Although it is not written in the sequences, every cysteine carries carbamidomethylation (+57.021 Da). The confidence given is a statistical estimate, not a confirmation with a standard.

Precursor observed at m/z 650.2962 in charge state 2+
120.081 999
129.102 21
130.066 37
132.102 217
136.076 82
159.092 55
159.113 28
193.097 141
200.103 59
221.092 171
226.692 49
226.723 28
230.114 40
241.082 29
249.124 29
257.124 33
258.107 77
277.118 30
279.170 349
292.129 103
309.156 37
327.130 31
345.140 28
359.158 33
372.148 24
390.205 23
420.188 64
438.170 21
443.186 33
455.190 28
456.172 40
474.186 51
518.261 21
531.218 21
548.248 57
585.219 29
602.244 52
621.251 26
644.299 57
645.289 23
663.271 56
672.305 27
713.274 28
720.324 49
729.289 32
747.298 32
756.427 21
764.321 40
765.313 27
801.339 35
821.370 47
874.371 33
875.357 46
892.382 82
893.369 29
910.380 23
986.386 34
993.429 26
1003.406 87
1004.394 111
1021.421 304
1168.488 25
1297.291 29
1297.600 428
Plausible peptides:
  GYAQQDTQEFL (0.99)
Theoretical neutral mass: 1298.5779 Da; Backbone bonds with an ion: 9 of 10; Source protein: Ubiquitin carboxyl-terminal hydrolase 20 (USP20, Q9Y2K6); Observed mass: 1298.578 Da; Specificity: one end was not made by the enzyme; Stretches of unproven order: G1-Y2
Identified fragments: 132.102 is y1, 279.170 is y2, 221.092 is b2, 292.129 is b3, 420.188 is b4, 548.248 is b5, 663.271 is b6, 764.321 is b7, 892.382 is b8, 1021.421 is b9, 1168.488 is b10, 390.205 is y3-H2O, 518.261 is y4-H2O, 531.218 is b5-NH3, 747.298 is b7-NH3, 874.371 is b8-H2O, 875.357 is b8-NH3, 1003.406 is b9-H2O, 1004.394 is b9-NH3, 193.097 is a2, 993.429 is a9, 200.103 is int. AQ, 230.114 is int. TQ, 249.124 is int. EF-CO, 257.124 is int. QQ, 258.107 is int. QE, 277.118 is int. EF, 327.130 is int. QDT-H2O, 345.140 is int. QDT, 359.158 is int. TQE, 443.186 is int. AQQD, 474.186 is int. DTQE, 120.081 is immonium F, 136.076 is immonium Y

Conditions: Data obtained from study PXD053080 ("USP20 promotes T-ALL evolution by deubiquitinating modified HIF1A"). Sample organism: Homo sapiens. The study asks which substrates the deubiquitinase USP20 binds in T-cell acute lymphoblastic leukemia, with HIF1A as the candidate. The sample: material: cell lysate immunoprecipitate; genotype: USP20-Flag overexpression; treatment: anti-Flag (USP20-Flag) pull-down. Proteins were subjected to digestion with trypsin. The instrument was Orbitrap Exploris 480. Fragment peaks have been charge-reduced to 1+ wherever their charge could be determined.